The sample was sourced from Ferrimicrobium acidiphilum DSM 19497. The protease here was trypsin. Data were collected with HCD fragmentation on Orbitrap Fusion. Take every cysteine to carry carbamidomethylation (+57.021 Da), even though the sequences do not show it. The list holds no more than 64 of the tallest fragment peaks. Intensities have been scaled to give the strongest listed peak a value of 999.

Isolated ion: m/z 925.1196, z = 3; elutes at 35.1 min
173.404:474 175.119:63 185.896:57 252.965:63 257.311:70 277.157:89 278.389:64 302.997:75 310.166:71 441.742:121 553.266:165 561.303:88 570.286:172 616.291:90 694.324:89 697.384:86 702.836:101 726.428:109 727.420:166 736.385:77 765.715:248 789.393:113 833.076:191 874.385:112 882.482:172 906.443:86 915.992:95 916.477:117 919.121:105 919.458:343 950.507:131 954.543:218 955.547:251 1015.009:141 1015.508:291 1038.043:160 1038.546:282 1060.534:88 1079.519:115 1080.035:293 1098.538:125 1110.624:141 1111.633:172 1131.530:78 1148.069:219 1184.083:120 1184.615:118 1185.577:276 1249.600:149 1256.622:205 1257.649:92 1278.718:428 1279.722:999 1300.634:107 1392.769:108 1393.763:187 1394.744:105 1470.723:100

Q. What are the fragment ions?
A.
ion	m/z
y1 +R	175.119
y5	561.303
y8 +HAI	882.482
y8^2+	441.742
y10 +SE	1098.538
y11 +S	1185.577
y12 +A	1256.622
y19^2+	950.507
y20^2+ +E	1015.009
y21^2+ +Q[+0.9840]	1079.519
y22^2+ +H	1148.069
y23^3+ +A	789.393
y24^3+ +M	833.076
b2 +LY	277.157
b5 +MAH	616.291
b7 +Q[+0.9840]E	874.385
b10 +GTV	1131.530
b13^2+ +TAT	702.836
y7-H2O	727.420
b13-NH3^2+	694.324
precursor-H2O^3+	919.121
precursor-NH3^3+	919.458
y20^2+ 13C	1015.508

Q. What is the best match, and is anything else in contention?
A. LYMAHQ[+0.9840]EGTVTATLASSEHAISEAVR, highly likely, 95%